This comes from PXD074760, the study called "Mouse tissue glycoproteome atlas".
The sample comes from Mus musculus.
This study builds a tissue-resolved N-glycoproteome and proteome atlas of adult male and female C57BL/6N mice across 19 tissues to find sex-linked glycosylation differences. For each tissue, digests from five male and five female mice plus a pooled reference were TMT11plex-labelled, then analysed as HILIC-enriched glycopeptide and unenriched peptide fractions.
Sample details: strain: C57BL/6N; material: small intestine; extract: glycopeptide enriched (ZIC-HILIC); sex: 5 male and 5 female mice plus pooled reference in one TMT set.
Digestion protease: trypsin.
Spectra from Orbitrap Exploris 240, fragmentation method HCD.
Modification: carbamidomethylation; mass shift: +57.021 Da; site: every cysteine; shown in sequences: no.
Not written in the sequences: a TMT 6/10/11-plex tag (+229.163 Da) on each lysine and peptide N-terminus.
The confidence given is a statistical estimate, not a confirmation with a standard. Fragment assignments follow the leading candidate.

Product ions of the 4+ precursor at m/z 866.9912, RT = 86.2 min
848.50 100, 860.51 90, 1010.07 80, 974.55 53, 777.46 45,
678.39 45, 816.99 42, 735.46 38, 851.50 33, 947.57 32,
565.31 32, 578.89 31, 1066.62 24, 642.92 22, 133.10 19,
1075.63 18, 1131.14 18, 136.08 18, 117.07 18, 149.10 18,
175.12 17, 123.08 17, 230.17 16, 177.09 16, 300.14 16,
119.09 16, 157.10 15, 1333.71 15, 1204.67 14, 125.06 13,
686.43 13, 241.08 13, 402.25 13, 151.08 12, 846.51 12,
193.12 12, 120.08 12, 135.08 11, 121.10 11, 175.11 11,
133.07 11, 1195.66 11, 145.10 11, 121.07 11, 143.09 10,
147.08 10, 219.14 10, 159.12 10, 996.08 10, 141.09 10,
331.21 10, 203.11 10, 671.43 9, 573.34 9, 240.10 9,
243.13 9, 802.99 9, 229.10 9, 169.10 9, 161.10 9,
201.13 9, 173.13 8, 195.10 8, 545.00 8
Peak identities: 175.12 (y1 +R); 331.21 (y3 +GV); 402.25 (y4 +A); 565.31 (y5 +Y); 678.39 (y6 +I); 777.46 (y7 +V); 848.50 (y8 +A); 947.57 (y9 +V); 1075.63 (y10 +Q); 1204.67 (y11 +E); 1333.71 (y12 +E); 573.34 (b3 +LTE); 686.43 (b4 +L); 578.89 (b6²⁺ +LK); 642.92 (b7²⁺ +Q); 671.43 (b8²⁺ +G); 735.46 (b9²⁺ +Q); 816.99 (b10²⁺ +Y); 860.51 (b11²⁺ +S); 974.55 (b13²⁺ +PM); 1010.07 (b14²⁺ +A); 1066.62 (b15²⁺ +I); 1131.14 (b16²⁺ +E); 1195.66 (b17²⁺ +E); 851.50 (b11-H2O²⁺); 229.10 (int(PM)); 243.13 (int(EL)); 300.14 (int(PMA)); 136.08 (immonium Y); 230.17 (tag ion)
Best match: LTELLKQGQYSPMAIEEQVAVIYAGVR
Assignment confidence: 99%
Mods: only the fixed ones; Mass error: +5.8 ppm; Explained intensity: 69%; Bond coverage: 21 of 26; Protein match: ATP synthase F(1) complex subunit alpha, mitochondrial (Atp5f1a, Q03265); Neutral mass: 3463.936 Da